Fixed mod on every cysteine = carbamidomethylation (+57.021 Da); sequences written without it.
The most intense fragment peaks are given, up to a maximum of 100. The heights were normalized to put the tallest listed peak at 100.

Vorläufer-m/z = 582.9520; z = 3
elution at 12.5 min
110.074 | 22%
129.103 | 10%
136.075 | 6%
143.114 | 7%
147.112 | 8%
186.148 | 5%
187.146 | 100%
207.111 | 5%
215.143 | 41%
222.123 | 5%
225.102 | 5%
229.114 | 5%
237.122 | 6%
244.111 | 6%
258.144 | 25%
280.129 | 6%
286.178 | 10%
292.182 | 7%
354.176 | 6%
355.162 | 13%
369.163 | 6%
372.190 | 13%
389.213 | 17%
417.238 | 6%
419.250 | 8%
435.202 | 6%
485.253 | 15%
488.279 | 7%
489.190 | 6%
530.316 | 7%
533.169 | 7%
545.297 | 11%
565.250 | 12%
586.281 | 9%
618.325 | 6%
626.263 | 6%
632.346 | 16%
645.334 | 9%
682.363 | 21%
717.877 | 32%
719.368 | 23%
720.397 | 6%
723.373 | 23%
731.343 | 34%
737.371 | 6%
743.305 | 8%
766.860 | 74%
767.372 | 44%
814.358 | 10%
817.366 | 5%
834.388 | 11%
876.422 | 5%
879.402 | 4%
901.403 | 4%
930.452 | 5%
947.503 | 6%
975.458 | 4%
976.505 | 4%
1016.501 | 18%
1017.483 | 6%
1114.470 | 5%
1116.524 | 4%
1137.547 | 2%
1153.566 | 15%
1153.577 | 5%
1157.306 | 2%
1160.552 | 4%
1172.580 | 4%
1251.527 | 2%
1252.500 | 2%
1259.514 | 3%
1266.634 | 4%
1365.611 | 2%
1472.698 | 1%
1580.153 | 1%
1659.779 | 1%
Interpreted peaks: y1 = 147.112 | y3 = 389.213 | y4 = 488.279 | y5 = 545.297 | y6 = 632.346 | y7 = 719.368 | y8 = 834.388 | y10 = 1114.470 | y11 = 1251.527 | y11++ = 626.263 | y13++ = 731.343 | y14++ = 766.860 | b2 = 215.143 | b3 = 286.178 | b14 = 1472.698 | y1-H2O = 129.103 | y2-NH3 = 258.144 | y3-NH3 = 372.190 | y8-NH3 = 817.366 | y9-NH3 = 930.452 | y10-H3PO4 = 1016.501 | y11-H3PO4 = 1153.566 | y12-H3PO4 = 1266.634 | y13-H3PO4++ = 682.363 | y14-H3PO4++ = 717.877 | a2 = 187.146 | int PLHS[Phospho]LD = 743.305 | immonium H = 110.074
Putative peptide: TLAPLHS[Phospho]LDSSGVNQK - 0.99
Mods: phosphorylation on S7
Error: -0.4 ppm
Explained intensity: 62%
Backbone bonds with an ion: 12 of 15
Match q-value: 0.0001
Stretches of unproven order: T1-L2, P4-L5, S7-L8

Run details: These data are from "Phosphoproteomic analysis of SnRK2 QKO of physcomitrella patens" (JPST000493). Sample conditions: organism: Physcomitrella patens. Digest: trypsin. The measurements were made on TripleTOF 5600.